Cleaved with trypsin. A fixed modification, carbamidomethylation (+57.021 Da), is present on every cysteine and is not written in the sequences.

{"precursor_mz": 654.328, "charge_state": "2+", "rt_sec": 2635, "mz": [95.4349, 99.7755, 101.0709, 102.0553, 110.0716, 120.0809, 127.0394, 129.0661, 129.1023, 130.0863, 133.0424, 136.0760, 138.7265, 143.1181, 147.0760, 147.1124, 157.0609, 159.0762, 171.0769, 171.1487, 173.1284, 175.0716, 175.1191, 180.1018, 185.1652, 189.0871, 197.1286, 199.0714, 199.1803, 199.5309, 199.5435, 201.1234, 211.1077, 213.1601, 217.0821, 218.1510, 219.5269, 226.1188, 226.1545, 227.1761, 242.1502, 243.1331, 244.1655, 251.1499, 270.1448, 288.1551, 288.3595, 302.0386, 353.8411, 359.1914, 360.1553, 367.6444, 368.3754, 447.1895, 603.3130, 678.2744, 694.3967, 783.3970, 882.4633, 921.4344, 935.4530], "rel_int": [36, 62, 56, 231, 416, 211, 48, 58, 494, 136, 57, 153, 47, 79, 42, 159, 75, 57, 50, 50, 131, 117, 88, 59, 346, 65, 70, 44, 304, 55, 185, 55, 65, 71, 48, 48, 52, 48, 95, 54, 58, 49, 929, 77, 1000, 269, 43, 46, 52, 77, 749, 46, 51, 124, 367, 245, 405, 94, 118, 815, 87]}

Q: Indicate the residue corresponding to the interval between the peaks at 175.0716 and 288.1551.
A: Difference 113.0835, in line with leucine or isoleucine (L/I) (residue mass 113.0841).

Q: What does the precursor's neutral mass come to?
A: The m/z less the proton mass (1.00728), all multiplied by 2, is 1306.641 Da.

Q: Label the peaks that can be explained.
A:
147.11	y1 +K
244.17	y2 +P
359.19	y3 +D
603.31	y5 +PF
921.43	y9
175.07	b2 +SS
288.16	b3 +L
129.10	y1-H2O
130.09	y1-NH3
226.15	y2-H2O
157.06	b2-H2O
270.14	b3-H2O
147.08	a2
173.13	SL-CO internal
185.17	LV-CO internal
201.12	SL internal
213.16	LV internal
360.16	PFD internal
447.19	SPFD internal
120.08	immonium F

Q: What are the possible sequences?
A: SSLVGSSSPFDPK, secure

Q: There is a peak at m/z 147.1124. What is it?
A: What appears at m/z 147.1124 is y1, namely the last residue (K), charge 1+.

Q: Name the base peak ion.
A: m/z 270.1448 corresponds to b3-H2O, i.e. the first 3 residues (SSL), charge 1+ after loss of water.

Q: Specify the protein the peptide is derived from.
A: Putative shoc2 (A0A3Q0KLI8), residues 49 to 61.

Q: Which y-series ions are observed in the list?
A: y1, y2, y3, y5 and y9.